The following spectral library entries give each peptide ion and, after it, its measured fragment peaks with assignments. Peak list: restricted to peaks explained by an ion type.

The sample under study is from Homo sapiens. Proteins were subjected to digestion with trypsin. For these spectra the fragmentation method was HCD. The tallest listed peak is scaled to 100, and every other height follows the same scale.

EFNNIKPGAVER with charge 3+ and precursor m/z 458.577
(120.081,17) imm F
(175.119,10) y1
(229.096,6) internal NN
(249.125,9) a2
(259.109,7) b2-H2O
(304.164,5) y2
(314.678,10) y6 2+
(373.152,6) b3-H2O
(378.725,6) y7 2+
(403.235,6) y3
(531.292,19) y5
(628.345,100) y6
(756.444,10) y7
Confidence: very high, 99%

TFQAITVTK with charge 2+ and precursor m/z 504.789
(101.071,12) imm Q
(120.081,17) imm F
(147.113,7) y1
(172.108,5) internal QA-CO
(200.104,5) internal QA
(221.129,100) a2
(248.162,17) y2
(249.125,10) b2
(276.137,4) internal FQ
(347.230,7) y3
(371.729,7) y7-H2O 2+
(377.182,4) b3
(448.279,21) y4
(561.364,13) y5
(632.402,41) y6
(742.450,6) y7-H2O
(743.434,30) y7-NH3
(760.460,42) y7
Confidence: very high, 99%

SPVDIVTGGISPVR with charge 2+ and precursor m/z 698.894
(157.098,20) a2
(175.119,18) y1
(399.191,56) b4
(512.276,21) b5
(685.404,52) y7
(786.450,100) y8
(885.518,96) y9
(998.597,25) y10
(1113.631,47) y11
(1212.684,37) y12
Confidence: very high, 99%

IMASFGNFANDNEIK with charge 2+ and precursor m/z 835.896
(147.112,7) y1
(217.137,46) a2
(245.133,25) b2
(316.171,13) b3
(503.286,11) y4
(618.316,11) y5
(732.357,17) y6
(803.389,35) y7
(851.372,100) b8-NH3
(950.446,81) y8
(1121.525,47) y10
(1268.585,24) y11
(1355.622,23) y12
(1426.659,23) y13
Confidence: very high, 99%